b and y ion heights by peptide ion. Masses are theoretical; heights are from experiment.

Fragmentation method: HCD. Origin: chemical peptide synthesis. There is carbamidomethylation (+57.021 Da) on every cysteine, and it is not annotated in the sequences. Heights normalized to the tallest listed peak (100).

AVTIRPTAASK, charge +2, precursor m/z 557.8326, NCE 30
#1 {234.14, 100} y2
#2 {881.52, 93} b9
#3 {944.55, 80} y9
#4 {147.11, 79} y1
#5 {472.78, 68} y9^2+
#6 {968.55, 65} b10
#7 {171.11, 50} b2
#8 {810.48, 31} b8
#9 {522.31, 29} y10^2+
#10 {541.35, 28} b5
#11 {574.32, 28} y6
#12 {305.18, 26} y3
#13 {272.16, 20} b3
#14 {730.42, 18} y7
#15 {843.50, 16} y8
#16 {376.22, 9} y4
#17 {739.45, 9} b7
#18 {441.26, 8} b9^2+
#19 {405.75, 6} b8^2+
#20 {422.26, 5} y8^2+
#21 {484.78, 5} b10^2+
#22 {370.23, 2} b7^2+
#23 {385.24, 2} b4
#24 {477.27, 2} y5
#25 {1043.62, 2} y10

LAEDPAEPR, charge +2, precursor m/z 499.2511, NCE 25
#1 {569.30, 100} y5
#2 {813.37, 73} y7
#3 {185.13, 57} b2
#4 {684.33, 38} y6
#5 {884.41, 29} y8
#6 {272.17, 28} y2
#7 {429.20, 25} b4
#8 {285.16, 21} y5^2+
#9 {314.17, 13} b3
#10 {726.33, 7} b7
#11 {407.19, 6} y7^2+
#12 {472.25, 5} y4
#13 {401.21, 4} y3
#14 {342.67, 3} y6^2+
#15 {442.71, 3} y8^2+
#16 {597.29, 1} b6

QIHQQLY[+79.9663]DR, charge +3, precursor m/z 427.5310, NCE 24
#1 {533.18, 100} y3
#2 {646.26, 27} y4
#3 {290.15, 22} y2
#4 {175.12, 15} y1
#5 {520.22, 15} y7^2+
#6 {507.27, 14} b4
#7 {576.76, 11} y8^2+
#8 {323.63, 9} y4^2+
#9 {318.17, 4} b5^2+
#10 {379.21, 4} b3
#11 {451.69, 2} y6^2+
#12 {496.22, 2} b7^2+
#13 {635.33, 2} b5
#14 {774.32, 2} y5
#15 {267.09, 1} y3^2+

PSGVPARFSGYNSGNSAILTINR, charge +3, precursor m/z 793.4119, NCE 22
#1 {1019.53, 100} y19^2+
#2 {341.18, 52} b4
#3 {616.38, 35} y5
#4 {729.46, 31} y6
#5 {881.93, 27} b18^2+
#6 {825.39, 24} b17^2+
#7 {789.87, 23} b16^2+
#8 {503.29, 22} y4
#9 {800.50, 18} y7
#10 {746.35, 16} b15^2+
#11 {887.53, 13} y8
#12 {938.47, 12} b19^2+
#13 {1097.57, 12} y21^2+
#14 {1141.09, 10} y22^2+
#15 {402.25, 8} y3
#16 {660.82, 8} b13^2+
#17 {185.09, 7} b2
#18 {689.33, 7} b14^2+
#19 {1058.60, 7} y10
#20 {242.11, 6} b3
#21 {289.16, 6} y2
#22 {1001.57, 6} y9
#23 {988.99, 5} b20^2+
#24 {1145.63, 5} y11
#25 {1119.56, 4} b11
#26 {1233.60, 4} b12
#27 {560.28, 3} b11^2+
#28 {573.32, 3} y11^2+
#29 {175.12, 2} y1
#30 {630.34, 2} y12^2+
#31 {1045.54, 2} b21^2+
#32 {1102.56, 2} b22^2+
#33 {1259.67, 2} y12
#34 {365.23, 1} y6^2+
#35 {450.24, 1} b9^2+
#36 {711.87, 1} y13^2+
#37 {899.47, 1} b9
#38 {956.49, 1} b10
#39 {1069.06, 1} y20^2+
#40 {1377.65, 1} b14

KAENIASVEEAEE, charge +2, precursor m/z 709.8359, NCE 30
#1 {813.45, 100} b8
#2 {942.49, 100} b9
#3 {1071.53, 88} b10
#4 {148.06, 77} y1
#5 {1142.57, 67} b11
#6 {556.31, 55} b5
#7 {627.35, 52} b6
#8 {277.10, 50} y2
#9 {536.27, 50} b10^2+
#10 {714.38, 38} b7
#11 {471.75, 35} b9^2+
#12 {348.14, 32} y3
#13 {1271.61, 25} b12
#14 {329.18, 12} b3

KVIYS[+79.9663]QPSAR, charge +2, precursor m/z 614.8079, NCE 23
#1 {1001.45, 100} y8
#2 {430.24, 67} y4
#3 {888.36, 55} y7
#4 {341.25, 52} b3
#5 {228.17, 49} b2
#6 {1100.51, 47} y9
#7 {725.30, 38} y6
#8 {558.30, 36} y5
#9 {175.12, 32} y1
#10 {504.32, 32} b4
#11 {799.38, 17} b6
#12 {333.19, 9} y3

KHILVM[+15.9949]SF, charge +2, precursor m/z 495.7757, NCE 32
#1 {166.09, 100} y1
#2 {253.12, 53} y2
#3 {591.40, 38} b5
#4 {379.25, 33} b3
#5 {266.16, 31} b2
#6 {400.15, 24} y3
#7 {492.33, 22} b4
#8 {738.43, 14} b6
#9 {825.47, 14} b7
#10 {499.22, 10} y4

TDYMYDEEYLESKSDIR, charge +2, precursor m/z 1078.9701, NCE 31
#1 {288.20, 100} y2
#2 {380.15, 81} b3
#3 {1110.58, 48} y9
#4 {1483.69, 47} y12
#5 {970.93, 45} y15^2+
#6 {834.43, 41} y7
#7 {705.39, 39} y6
#8 {947.52, 38} y8
#9 {1239.62, 31} y10
#10 {1646.75, 29} y13
#11 {823.88, 26} y13^2+
#12 {1368.66, 26} y11
#13 {889.40, 24} y14^2+
#14 {511.19, 20} b4
#15 {217.08, 16} b2
#16 {490.26, 16} y4
#17 {175.12, 12} y1
#18 {1047.36, 12} b8
#19 {618.36, 9} y5
#20 {674.25, 9} b5
#21 {789.28, 9} b6
#22 {1210.42, 8} b9
#23 {742.35, 7} y12^2+
#24 {1869.74, 7} b15
#25 {403.23, 6} y3
#26 {684.84, 6} y11^2+
#27 {918.32, 6} b7
#28 {1777.79, 5} y14
#29 {1028.45, 4} y16^2+
#30 {620.31, 2} y10^2+
#31 {1323.51, 1} b10

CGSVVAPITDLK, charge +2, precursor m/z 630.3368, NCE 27
#1 {856.51, 100} y8
#2 {757.45, 90} y7
#3 {686.41, 70} y6
#4 {305.09, 56} b3
#5 {218.06, 28} b2
#6 {955.58, 27} y9
#7 {404.16, 24} b4
#8 {1042.61, 23} y10
#9 {503.23, 13} b5
#10 {260.20, 12} y2
#11 {147.11, 9} y1
#12 {476.27, 9} y4
#13 {574.27, 8} b6
#14 {1099.64, 8} y11
#15 {375.22, 4} y3
#16 {343.71, 2} y6^2+
#17 {1000.48, 2} b10
#18 {589.36, 1} y5
#19 {784.40, 1} b8
#20 {1113.56, 1} b11

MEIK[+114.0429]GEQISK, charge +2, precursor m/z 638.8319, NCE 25
#1 {661.35, 100} y6
#2 {508.79, 99} y8^2+
#3 {261.09, 72} b2
#4 {903.49, 71} y7
#5 {1016.57, 49} y8
#6 {616.31, 32} b4
#7 {234.14, 30} y2
#8 {1043.52, 20} b8
#9 {374.17, 16} b3
#10 {147.11, 14} y1
#11 {347.23, 12} y3
#12 {573.31, 12} y9^2+
#13 {452.25, 10} y7^2+
#14 {475.29, 10} y4
#15 {1130.55, 9} b9
#16 {1145.62, 9} y9
#17 {604.33, 7} y5
#18 {802.38, 7} b6
#19 {930.43, 7} b7
#20 {673.33, 3} b5

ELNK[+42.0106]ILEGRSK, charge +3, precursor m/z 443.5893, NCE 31
#1 {576.31, 100} y5
#2 {689.39, 79} y6
#3 {447.27, 52} y4
#4 {543.82, 39} y9^2+
#5 {802.48, 35} y7
#6 {345.20, 31} y6^2+
#7 {486.80, 24} y8^2+
#8 {147.11, 23} y1
#9 {401.74, 19} y7^2+
#10 {224.14, 12} y4^2+
#11 {243.13, 10} b2
#12 {527.28, 5} b4
#13 {288.66, 4} y5^2+

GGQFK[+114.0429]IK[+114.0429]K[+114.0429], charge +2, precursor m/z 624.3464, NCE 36
#1 {503.29, 100} y2
#2 {261.16, 71} y1
#3 {243.11, 50} b3
#4 {616.38, 36} y3
#5 {115.05, 29} b2
#6 {858.52, 24} y4
#7 {1005.58, 19} y5
#8 {632.32, 18} b5
#9 {745.40, 16} b6
#10 {390.18, 10} b4
#11 {567.32, 10} y6^2+
#12 {987.54, 9} b7
#13 {595.84, 3} y7^2+

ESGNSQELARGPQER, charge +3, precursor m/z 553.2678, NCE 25
#1 {635.83, 100} y11^2+
#2 {528.28, 65} y9^2+
#3 {592.31, 58} y10^2+
#4 {721.36, 48} y13^2+
#5 {463.76, 36} y8^2+
#6 {407.22, 31} y7^2+
#7 {371.70, 15} y6^2+
#8 {692.85, 13} y12^2+
#9 {764.88, 13} y14^2+
#10 {529.27, 11} y4
#11 {586.29, 8} y5
#12 {217.08, 6} b2
#13 {175.12, 3} y1